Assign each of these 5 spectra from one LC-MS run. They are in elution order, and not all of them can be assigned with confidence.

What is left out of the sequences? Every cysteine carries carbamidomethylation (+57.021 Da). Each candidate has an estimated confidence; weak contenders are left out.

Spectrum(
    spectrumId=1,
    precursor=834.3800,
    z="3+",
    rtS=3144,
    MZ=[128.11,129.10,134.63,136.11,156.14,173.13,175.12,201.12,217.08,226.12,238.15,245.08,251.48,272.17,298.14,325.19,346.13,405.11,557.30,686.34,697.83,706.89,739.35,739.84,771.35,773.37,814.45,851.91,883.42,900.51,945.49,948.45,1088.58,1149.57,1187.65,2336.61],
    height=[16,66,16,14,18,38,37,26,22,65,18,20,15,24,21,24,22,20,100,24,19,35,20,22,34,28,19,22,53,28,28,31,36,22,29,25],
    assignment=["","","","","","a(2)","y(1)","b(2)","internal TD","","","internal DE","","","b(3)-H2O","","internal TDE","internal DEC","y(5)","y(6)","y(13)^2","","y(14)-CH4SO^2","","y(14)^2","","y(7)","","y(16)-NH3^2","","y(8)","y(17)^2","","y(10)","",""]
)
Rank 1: VTDECIQIM(ox)GGMGFMKEPGVER as its M+1 isotope - fair, 80%

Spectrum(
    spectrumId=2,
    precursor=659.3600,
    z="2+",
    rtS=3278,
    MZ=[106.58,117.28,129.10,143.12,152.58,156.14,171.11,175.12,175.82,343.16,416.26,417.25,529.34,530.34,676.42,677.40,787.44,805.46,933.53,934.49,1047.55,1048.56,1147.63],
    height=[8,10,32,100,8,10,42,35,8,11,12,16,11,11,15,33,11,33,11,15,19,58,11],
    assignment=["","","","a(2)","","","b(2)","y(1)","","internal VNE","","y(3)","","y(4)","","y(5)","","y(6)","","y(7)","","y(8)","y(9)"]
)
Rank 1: GIVNEQFLLQ(deam)R - tentative, 55% / GIVNEQ(deam)FLLQR - tentative, 40%
Organism: Homo sapiens

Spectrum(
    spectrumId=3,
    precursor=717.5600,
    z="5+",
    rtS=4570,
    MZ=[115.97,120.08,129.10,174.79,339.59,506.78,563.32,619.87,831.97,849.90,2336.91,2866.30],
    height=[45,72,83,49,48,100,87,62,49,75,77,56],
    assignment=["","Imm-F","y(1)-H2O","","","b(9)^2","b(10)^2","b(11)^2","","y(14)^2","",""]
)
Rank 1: TPAHLLHEIILVDDDSDFDDLKGELDEYVQK as its M+1 isotope - tentative, 60%

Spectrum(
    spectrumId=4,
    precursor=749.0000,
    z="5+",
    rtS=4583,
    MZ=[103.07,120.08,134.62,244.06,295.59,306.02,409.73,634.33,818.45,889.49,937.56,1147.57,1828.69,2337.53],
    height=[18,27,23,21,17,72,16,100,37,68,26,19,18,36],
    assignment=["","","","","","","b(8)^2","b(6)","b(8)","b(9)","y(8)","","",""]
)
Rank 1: RSGVAYIAAPSGSAADKVVIEACDELGIILAHTNLR as its M+3 isotope - tentative, 60%

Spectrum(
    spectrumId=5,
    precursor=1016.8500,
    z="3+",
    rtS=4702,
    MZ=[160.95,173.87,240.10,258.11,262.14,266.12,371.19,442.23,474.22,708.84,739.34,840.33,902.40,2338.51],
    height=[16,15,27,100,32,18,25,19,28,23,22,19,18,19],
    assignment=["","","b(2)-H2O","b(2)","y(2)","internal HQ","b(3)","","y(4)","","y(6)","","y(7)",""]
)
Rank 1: EQILEEFSKVTEGLTDVILYHQPDDK as its M+2 isotope - tentative, 60%

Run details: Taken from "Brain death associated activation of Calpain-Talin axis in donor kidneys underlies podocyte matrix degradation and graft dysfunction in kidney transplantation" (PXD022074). Organism of origin: Homo sapiens. Recorded for this sample: run type: fraction series; material: kidney cortex biopsy, pooled; fraction: gel slice 11. Protease for the digest: trypsin. MS used: Q Exactive HF.